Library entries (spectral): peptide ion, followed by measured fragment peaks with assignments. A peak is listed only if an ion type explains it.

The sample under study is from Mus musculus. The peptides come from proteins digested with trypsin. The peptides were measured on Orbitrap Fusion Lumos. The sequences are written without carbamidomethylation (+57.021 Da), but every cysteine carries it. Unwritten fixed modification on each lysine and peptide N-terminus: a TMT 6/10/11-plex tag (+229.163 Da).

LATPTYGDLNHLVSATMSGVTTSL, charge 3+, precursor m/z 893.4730
{1275.679, 100} = b10
{706.873, 95} = b11^2
{515.340, 76} = b3
{1048.552, 72} = b8
{763.917, 61} = b12^2 M+1
{763.415, 56} = b12^2
{813.451, 48} = b13^2 M+1
{219.134, 43} = y2
{812.950, 36} = b13^2
{414.292, 35} = b2
{713.441, 34} = b5
{230.171, 33} = tag ion
{185.092, 31} = int. TT-H2O
{343.255, 26} = b1
{1161.636, 25} = b9
{136.076, 25} = Imm-Y
{847.461, 24} = b14-H2O^2
{883.480, 19} = b15-H2O^2 M+1
{698.365, 19} = b11-NH3^2
{201.124, 17} = y2-H2O
{157.097, 17} = int. GV
{161.092, 17} = int. TS-CO
{189.087, 15} = int. TS
{876.503, 15} = b6
{856.967, 15} = b14^2 M+1
{315.260, 14} = a1
{224.115, 13} = int. NH-CO
{132.102, 13} = y1
{856.465, 12} = b14^2
{175.108, 11} = int. TT-CO
{240.135, 11} = int. VSA-H2O
{251.151, 11} = int. HL
{697.868, 11} = b11-H2O^2
{695.431, 11} = b5-H2O
{203.103, 11} = int. TT
{754.907, 11} = b12-NH3^2
{882.979, 10} = b15-H2O^2
{258.145, 10} = int. VSA
{223.156, 10} = int. HL-CO
{252.109, 10} = int. NH
{171.077, 9} = int. TS-H2O
{487.345, 9} = a3
{365.194, 9} = int. LNH
{1248.688, 8} = a10 M+1
{804.439, 7} = b13-NH3^2
{1247.686, 7} = a10
{497.330, 7} = b3-H2O
Assignment confidence: almost certain, 99%

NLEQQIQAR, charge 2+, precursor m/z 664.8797
{230.171, 100} = tag ion
{175.119, 85} = y1
{586.341, 84} = b3
{842.458, 81} = b5
{344.214, 66} = b1
{714.400, 65} = b4
{457.298, 49} = b2
{743.418, 41} = y6
{158.093, 29} = y1-NH3
{985.544, 29} = y8
{872.460, 26} = y7
{429.303, 22} = a2
{814.464, 22} = a5
{316.219, 21} = a1
{955.542, 20} = b6
{656.367, 18} = prec-NH3^2
{487.300, 14} = y4
{558.346, 14} = a3
{242.150, 14} = int. QI
{229.130, 13} = y2-NH3
{246.157, 13} = y2
{374.216, 12} = y3
{686.405, 11} = a4
{569.309, 11} = b3-NH3
{357.189, 11} = y3-NH3
{257.125, 11} = int. QQ
{353.183, 11} = int. LEQ-H2O
{615.358, 11} = y5
{825.432, 10} = b5-NH3
{370.209, 9} = int. QQI
{498.270, 8} = int. QQIQ
{726.390, 8} = y6-NH3
{1083.596, 7} = b7
{499.252, 6} = int. LEQQ
{371.193, 6} = int. LEQ
Assignment confidence: almost certain, 99%

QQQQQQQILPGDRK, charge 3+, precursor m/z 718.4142
{230.171, 100} = tag ion
{801.479, 74} = y5
{266.692, 46} = y2^2
{784.453, 46} = y5-NH3
{358.229, 44} = b1
{486.288, 42} = b2
{742.407, 37} = b4
{614.347, 36} = b3
{532.378, 32} = y2
{376.276, 30} = y1
{870.463, 30} = b5
{257.125, 27} = int. QQ
{914.563, 27} = y6
{998.525, 24} = b6
{1126.579, 24} = b7
{330.234, 18} = a1
{1027.644, 15} = y7
{1155.705, 14} = y8
{1239.661, 13} = b8
{392.730, 13} = y5-NH3^2
{385.184, 11} = int. QQQ
{714.410, 10} = a4
{1283.758, 9} = y9
{642.385, 9} = y9^2
{687.398, 8} = y4-NH3
{897.534, 8} = y6-NH3
{1394.792, 7} = y10-NH3
{842.465, 7} = a5
Assignment confidence: almost certain, 99%